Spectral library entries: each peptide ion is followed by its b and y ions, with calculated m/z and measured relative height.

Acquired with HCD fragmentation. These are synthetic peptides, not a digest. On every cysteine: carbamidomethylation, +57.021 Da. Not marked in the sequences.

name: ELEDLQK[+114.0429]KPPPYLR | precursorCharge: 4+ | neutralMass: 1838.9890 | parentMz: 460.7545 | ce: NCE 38
[175.119,32.0] "y1"
[243.134,5.0] "b2"
[274.663,4.0] "y4^2"
[288.203,35.0] "y2"
[323.190,19.0] "y5^2"
[371.716,17.0] "y6^2"
[435.763,3.0] "y7^2"
[451.266,51.0] "y3"
[487.203,2.0] "b4"
[548.319,100.0] "y4"
[556.832,3.0] "y8^2"
[620.862,2.0] "y9^2"
[645.372,49.0] "y5"
[677.404,4.0] "y10^2"
[742.425,85.0] "y6"
[870.520,8.0] "y7"
$$$$

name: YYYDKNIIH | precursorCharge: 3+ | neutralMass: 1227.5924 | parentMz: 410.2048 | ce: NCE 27
[156.077,100.0] "y1"
[269.161,21.0] "y2"
[312.695,11.0] "y5^2"
[327.134,14.0] "b2"
[370.208,18.0] "y6^2"
[382.245,8.0] "y3"
[451.740,89.0] "y7^2"
[496.288,16.0] "y4"
[533.272,70.0] "y8^2"
[624.383,15.0] "y5"
[739.410,28.0] "y6"
[847.362,1.0] "b6"
[902.473,6.0] "y7"
$$$$

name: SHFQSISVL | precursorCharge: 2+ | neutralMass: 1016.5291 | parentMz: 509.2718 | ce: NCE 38
[132.102,56.0] "y1"
[225.098,100.0] "b2"
[231.170,18.0] "y2"
[250.616,1.0] "b4^2"
[294.132,3.0] "b5^2"
[350.674,2.0] "b6^2"
[372.167,89.0] "b3"
[394.190,7.0] "b7^2"
[500.225,53.0] "b4"
[587.257,59.0] "b5"
[700.341,9.0] "b6"
[787.373,11.0] "b7"
$$$$

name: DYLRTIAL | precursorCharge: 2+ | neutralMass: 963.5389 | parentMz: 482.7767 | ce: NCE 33
[132.102,83.0] "y1"
[203.139,51.0] "y2"
[274.645,2.0] "b4^2"
[279.098,20.0] "b2"
[325.169,7.0] "b5^2"
[548.283,22.0] "b4"
[573.372,37.0] "y5"
[649.330,57.0] "b5"
[686.456,100.0] "y6"
[762.414,67.0] "b6"
[833.452,70.0] "b7"
$$$$

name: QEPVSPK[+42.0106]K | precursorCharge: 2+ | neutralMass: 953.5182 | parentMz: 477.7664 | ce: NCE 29
[147.113,31.0] "y1"
[258.108,29.0] "b2"
[317.218,14.0] "y2"
[349.216,97.0] "y6^2"
[414.271,53.0] "y3"
[501.303,62.0] "y4"
[600.372,17.0] "y5"
[697.424,100.0] "y6"
[808.420,10.0] "b7"
$$$$

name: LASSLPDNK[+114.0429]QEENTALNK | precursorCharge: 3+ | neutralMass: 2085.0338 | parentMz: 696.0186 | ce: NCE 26
[147.113,2.0] "y1"
[185.128,20.0] "b2"
[261.156,7.0] "y2"
[272.160,4.0] "b3"
[359.193,4.0] "b4"
[374.240,3.0] "y3"
[445.277,3.0] "y4"
[472.277,6.0] "b5"
[546.325,2.0] "y5"
[644.828,1.0] "y10^2"
[660.367,4.0] "y6"
[701.850,4.0] "y11^2"
[789.410,4.0] "y7"
[807.890,100.0] "y13^2"
[856.908,2.0] "b15^2"
[864.432,11.0] "y14^2"
[907.948,7.0] "y15^2"
[918.453,7.0] "y8"
[951.464,36.0] "y16^2"
[986.982,10.0] "y17^2"
[1046.511,4.0] "y9"
[1288.649,1.0] "y10"
[1614.772,1.0] "y13"
$$$$

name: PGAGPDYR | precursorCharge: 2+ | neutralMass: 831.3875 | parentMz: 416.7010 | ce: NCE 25
[155.081,29.0] "b2"
[175.119,3.0] "y1"
[226.119,22.0] "b3"
[275.635,2.0] "y4^2"
[283.140,12.0] "b4"
[304.145,2.0] "y5^2"
[338.182,92.0] "y2"
[495.220,41.0] "b6"
[550.262,16.0] "y4"
[607.283,32.0] "y5"
[678.321,40.0] "y6"
[735.342,100.0] "y7"
$$$$

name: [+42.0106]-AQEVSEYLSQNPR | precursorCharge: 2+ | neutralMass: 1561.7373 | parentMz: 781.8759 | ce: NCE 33
[175.119,8.0] "y1"
[242.114,60.0] "b2"
[272.172,29.0] "y2"
[371.156,100.0] "b3"
[386.215,21.0] "y3"
[470.225,43.0] "b4"
[514.273,12.0] "y4"
[557.257,6.0] "b5"
[601.305,46.0] "y5"
[686.299,2.0] "b6"
[714.389,26.0] "y6"
[849.362,3.0] "b7"
[877.453,30.0] "y7"
[1006.495,15.0] "y8"
[1093.527,67.0] "y9"
[1192.596,15.0] "y10"
[1321.638,6.0] "y11"
$$$$

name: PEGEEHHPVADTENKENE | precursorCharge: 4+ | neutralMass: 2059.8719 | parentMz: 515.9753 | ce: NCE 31
[148.060,30.0] "y1"
[227.103,22.0] "b2"
[262.103,6.0] "y2"
[284.124,3.0] "b3"
[317.146,2.0] "y5^2"
[338.154,6.0] "b9^3"
[340.138,2.0] "b6^2"
[361.833,6.0] "b10^3"
[391.146,2.0] "y3"
[400.176,28.0] "b11^3"
[408.667,35.0] "b7^2"
[413.167,7.0] "b4"
[432.191,1.0] "y7^2"
[433.858,11.0] "b12^3"
[457.194,10.0] "b8^2"
[461.544,10.0] "y12^3"
[506.728,44.0] "b9^2"
[507.231,31.0] "y13^3"
[519.241,12.0] "y4"
[542.246,30.0] "b10^2"
[550.245,4.0] "y14^3"
[593.259,1.0] "y15^3"
[599.760,100.0] "b11^2"
[600.599,8.0] "b16^3"
[612.266,2.0] "y16^3"
[623.283,2.0] "y11^2"
[633.284,63.0] "y5"
[638.614,11.0] "b17^3"
[650.284,31.0] "b12^2"
[679.268,15.0] "b6"
[714.805,11.0] "b13^2"
[762.326,7.0] "y6"
[771.826,7.0] "b14^2"
[816.327,19.0] "b7"
[835.874,2.0] "b15^2"
[863.374,2.0] "y7"
[1012.448,2.0] "b9"
$$$$

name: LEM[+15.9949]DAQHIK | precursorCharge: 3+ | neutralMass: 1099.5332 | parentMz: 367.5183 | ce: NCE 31
[147.113,90.0] "y1"
[243.134,28.0] "b2"
[260.197,64.0] "y2"
[298.679,25.0] "y5^2"
[356.193,21.0] "y6^2"
[397.256,77.0] "y3"
[429.711,22.0] "y7^2"
[505.196,12.0] "b4"
[525.314,33.0] "y4"
[596.352,60.0] "y5"
[711.378,100.0] "y6"
[841.351,3.0] "b7"
[858.414,4.0] "y7"
$$$$

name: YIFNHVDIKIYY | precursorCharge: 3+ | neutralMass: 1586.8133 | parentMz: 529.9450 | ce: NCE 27
[182.081,14.0] "y1"
[277.155,19.0] "b2"
[338.166,2.0] "b5^2"
[345.145,23.0] "y2"
[458.229,2.0] "y3"
[525.785,21.0] "y8^2"
[565.803,17.0] "b9^2"
[582.806,12.0] "y9^2"
[586.324,4.0] "y4"
[622.345,6.0] "b10^2"
[656.340,100.0] "y10^2"
[675.325,2.0] "b5"
[699.408,4.0] "y5"
[703.877,1.0] "b11^2"
[712.882,30.0] "y11^2"
[814.435,11.0] "y6"
[913.503,6.0] "y7"
[1002.504,1.0] "b8"
[1050.562,4.0] "y8"
[1130.599,2.0] "b9"
$$$$

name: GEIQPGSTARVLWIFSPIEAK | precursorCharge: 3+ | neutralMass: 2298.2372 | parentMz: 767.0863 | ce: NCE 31
[147.113,3.0] "y1"
[187.071,15.0] "b2"
[218.150,8.0] "y2"
[300.155,16.0] "b3"
[347.193,5.0] "y3"
[428.214,4.0] "b4"
[557.329,12.0] "y5"
[644.361,9.0] "y6"
[698.373,2.0] "b13^2"
[765.446,2.0] "y13^2"
[791.430,11.0] "y7"
[815.969,1.0] "y14^2"
[828.449,2.0] "b15^2"
[859.485,1.0] "y15^2"
[887.996,6.0] "y16^2"
[904.514,5.0] "y8"
[936.523,100.0] "y17^2"
[1000.552,6.0] "y18^2"
[1057.094,2.0] "y19^2"
[1090.593,4.0] "y9"
[1209.659,1.0] "b12"
$$$$